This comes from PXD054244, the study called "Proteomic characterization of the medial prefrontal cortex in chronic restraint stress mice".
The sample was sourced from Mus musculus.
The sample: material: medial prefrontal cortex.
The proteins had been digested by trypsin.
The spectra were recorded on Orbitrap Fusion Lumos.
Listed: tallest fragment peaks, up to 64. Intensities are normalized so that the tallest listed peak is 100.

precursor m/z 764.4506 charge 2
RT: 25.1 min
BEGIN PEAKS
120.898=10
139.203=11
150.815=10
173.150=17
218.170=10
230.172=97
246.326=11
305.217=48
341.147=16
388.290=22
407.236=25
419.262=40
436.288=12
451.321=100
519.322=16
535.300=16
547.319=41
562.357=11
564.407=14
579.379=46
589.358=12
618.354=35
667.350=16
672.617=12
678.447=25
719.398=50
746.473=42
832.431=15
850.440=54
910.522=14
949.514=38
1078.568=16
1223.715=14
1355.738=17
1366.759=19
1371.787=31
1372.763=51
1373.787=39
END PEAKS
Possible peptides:
1. [TMTpro]-NQATMVQK[TMTpro] (99%)
PTMs: a TMTpro tag on the N-terminus and a TMTpro tag on K8
Calculated mass: 1526.8736 Da
Precursor error: +8.5 ppm
Matched intensity: 50%
Backbone bonds with an ion: 7 of 7
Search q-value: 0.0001
Measured neutral mass: 1526.887 Da
Order taken from the database: none
Identified fragments: whole tag 305.217; b1 419.262; y1 451.321; a2 519.322; b2 547.319; y2-NH3 562.357; y2 579.379; b3 618.354; y3 678.447; b4 719.398; b5-H2O 832.431; b5 850.440; y5 910.522; b6 949.514